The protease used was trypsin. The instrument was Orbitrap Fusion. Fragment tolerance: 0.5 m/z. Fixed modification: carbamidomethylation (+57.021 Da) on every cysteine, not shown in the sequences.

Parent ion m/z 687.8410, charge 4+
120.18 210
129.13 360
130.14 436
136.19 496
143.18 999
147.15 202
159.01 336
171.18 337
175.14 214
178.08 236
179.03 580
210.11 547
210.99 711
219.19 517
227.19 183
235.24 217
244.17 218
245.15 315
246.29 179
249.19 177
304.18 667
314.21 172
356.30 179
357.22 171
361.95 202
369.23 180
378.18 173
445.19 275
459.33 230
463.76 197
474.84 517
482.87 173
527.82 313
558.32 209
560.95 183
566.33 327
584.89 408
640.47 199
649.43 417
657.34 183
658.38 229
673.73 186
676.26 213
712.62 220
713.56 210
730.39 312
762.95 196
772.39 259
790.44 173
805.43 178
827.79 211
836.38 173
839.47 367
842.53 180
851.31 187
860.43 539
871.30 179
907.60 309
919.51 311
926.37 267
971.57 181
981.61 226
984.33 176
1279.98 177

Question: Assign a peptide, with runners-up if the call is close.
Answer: GLPPLHIYWM(+15.99)NIELEHIEQDER
Estimated confidence: 99%

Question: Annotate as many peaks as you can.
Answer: [(136.19, "immonium Y"), (143.18, "a2"), (159.01, "immonium W"), (171.18, "b2"), (175.14, "y1"), (210.11, "y3^2"), (304.18, "y2"), (463.76, "y7^2"), (558.32, "y13^3"), (584.89, "y9^2"), (649.43, "y10^2"), (658.38, "y5-H2O"), (676.26, "y5"), (762.95, "y12^2"), (772.39, "y6-NH3"), (836.38, "y13^2"), (860.43, "y20^3"), (926.37, "y7"), (971.57, "b16-H2O^2")]

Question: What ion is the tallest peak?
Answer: Peak at m/z 143.18, assigned a2: the first 2 residues (GL), charge 1+, minus CO.

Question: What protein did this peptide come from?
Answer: Neural cell adhesion molecule L1-like protein (CHL1, O00533), residues 158 to 179.